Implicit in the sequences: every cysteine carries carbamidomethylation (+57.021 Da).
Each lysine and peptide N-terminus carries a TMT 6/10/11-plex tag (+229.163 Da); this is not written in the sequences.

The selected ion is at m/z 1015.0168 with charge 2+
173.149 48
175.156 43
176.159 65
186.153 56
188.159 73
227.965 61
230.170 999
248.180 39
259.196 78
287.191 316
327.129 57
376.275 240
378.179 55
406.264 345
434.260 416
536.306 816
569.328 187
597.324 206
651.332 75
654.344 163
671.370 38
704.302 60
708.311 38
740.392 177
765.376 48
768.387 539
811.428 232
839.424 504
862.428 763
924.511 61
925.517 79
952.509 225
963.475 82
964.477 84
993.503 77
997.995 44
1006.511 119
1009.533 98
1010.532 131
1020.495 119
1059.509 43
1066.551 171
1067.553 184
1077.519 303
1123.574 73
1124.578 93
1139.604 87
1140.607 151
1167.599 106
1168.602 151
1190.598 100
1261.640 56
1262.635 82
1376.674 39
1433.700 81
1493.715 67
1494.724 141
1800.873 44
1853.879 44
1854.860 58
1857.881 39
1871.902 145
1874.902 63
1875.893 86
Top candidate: GFYGNALGGTPNDCK
Probability correct: 99%
Modifications: only the fixed ones
Molecular formula: C83[13C]8H139N21[15N]2O27S
Precursor error: +2.5 ppm
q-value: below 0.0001
Organism: Drosophila melanogaster
Measured neutral mass: 2028.019 Da
Order not fixed by the main ion series: none
Fragment matches: whole tag (230.170), a1 (259.196), b1 (287.191), internal PND (327.129), y1 (376.275), a2 (406.264), b2 (434.260), y2 (536.306), a3 (569.328), b3 (597.324), y3 (651.332), b4 (654.344), a5 (740.392), y4 (765.376), b5 (768.387), a6 (811.428), b6 (839.424), y5 (862.428), a7 (924.511), b7 (952.509), y6 (963.475), y6 M+1 (964.477), b8 (1009.533), y7 (1020.495), y8-H2O (1059.509), b9 (1066.551), b9 M+1 (1067.553), y8 (1077.519), a10 (1139.604), b10 (1167.599), b10 M+1 (1168.602), y9 (1190.598), y10 (1261.640), y10 M+1 (1262.635), b13 (1493.715)

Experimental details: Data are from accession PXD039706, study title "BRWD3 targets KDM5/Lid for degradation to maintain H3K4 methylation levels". Sample origin: Drosophila melanogaster. Protein digestion was performed with trypsin. Spectra were recorded on Orbitrap Fusion using HCD fragmentation.